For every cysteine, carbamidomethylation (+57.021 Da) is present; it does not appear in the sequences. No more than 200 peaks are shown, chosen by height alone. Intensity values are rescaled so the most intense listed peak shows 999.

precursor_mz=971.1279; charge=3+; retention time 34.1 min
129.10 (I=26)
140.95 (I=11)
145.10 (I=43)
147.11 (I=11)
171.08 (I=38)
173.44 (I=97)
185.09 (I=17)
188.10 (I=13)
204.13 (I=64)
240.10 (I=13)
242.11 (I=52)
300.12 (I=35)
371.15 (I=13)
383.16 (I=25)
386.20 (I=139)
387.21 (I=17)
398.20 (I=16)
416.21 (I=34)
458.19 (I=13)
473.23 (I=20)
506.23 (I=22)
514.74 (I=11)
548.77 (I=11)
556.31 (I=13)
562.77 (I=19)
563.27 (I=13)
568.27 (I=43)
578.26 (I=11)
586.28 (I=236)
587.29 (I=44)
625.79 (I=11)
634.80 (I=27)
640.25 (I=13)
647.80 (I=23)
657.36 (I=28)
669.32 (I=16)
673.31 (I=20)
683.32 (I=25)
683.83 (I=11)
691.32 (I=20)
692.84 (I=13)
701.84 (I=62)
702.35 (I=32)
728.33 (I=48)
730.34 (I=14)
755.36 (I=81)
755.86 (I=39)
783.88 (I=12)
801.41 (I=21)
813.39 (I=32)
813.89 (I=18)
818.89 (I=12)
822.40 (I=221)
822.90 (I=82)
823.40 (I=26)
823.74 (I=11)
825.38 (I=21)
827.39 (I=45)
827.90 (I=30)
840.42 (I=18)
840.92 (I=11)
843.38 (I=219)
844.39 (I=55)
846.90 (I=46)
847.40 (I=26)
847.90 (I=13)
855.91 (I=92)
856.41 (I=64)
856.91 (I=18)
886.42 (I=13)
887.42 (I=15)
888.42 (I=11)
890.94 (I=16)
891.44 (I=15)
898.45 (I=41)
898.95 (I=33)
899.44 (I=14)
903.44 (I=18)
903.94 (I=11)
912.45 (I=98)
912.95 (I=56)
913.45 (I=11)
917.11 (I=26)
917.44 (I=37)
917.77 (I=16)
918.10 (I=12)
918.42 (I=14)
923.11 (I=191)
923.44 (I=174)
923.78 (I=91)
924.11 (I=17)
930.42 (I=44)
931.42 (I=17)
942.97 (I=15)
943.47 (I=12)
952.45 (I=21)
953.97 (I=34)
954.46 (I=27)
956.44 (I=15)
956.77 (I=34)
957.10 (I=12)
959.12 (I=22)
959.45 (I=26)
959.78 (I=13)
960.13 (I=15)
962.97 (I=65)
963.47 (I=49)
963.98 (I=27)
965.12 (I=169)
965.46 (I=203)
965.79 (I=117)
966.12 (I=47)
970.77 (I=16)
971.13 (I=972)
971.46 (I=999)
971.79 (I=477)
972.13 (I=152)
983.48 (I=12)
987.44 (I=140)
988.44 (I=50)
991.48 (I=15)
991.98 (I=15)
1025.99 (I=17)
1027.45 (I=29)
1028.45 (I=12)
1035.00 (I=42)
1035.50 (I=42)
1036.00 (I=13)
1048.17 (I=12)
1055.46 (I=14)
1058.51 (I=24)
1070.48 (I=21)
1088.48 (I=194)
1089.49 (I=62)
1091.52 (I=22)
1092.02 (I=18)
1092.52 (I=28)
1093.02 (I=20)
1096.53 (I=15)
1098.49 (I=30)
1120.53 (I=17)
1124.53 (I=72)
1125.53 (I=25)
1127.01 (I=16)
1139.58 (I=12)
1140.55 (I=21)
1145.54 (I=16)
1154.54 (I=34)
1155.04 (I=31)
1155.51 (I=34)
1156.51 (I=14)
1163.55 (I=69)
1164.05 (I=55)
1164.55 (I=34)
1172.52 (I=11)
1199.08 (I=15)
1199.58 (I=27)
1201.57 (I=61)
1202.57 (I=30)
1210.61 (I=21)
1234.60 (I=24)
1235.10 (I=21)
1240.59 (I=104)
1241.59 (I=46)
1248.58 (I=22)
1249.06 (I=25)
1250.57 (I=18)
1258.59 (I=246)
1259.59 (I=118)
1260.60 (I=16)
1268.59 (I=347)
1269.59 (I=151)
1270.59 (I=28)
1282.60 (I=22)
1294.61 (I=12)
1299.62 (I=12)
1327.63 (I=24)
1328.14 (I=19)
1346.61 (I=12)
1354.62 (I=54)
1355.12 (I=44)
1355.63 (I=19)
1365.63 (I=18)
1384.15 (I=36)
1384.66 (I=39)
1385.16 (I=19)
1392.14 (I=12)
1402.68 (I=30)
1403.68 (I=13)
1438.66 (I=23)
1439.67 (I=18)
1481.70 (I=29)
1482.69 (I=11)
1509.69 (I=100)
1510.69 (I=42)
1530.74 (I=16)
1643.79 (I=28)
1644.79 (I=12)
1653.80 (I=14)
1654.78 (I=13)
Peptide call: no reliable match
Measured neutral mass: 2910.362 Da

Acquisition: This one is from Homo sapiens. Sample details: run type: medium control; material: liver extracellular matrix hydrogel without cells; medium: human liver extracellular matrix hydrogel. The proteins had been digested by trypsin. The instrument was Orbitrap Fusion, and the fragmentation method was HCD.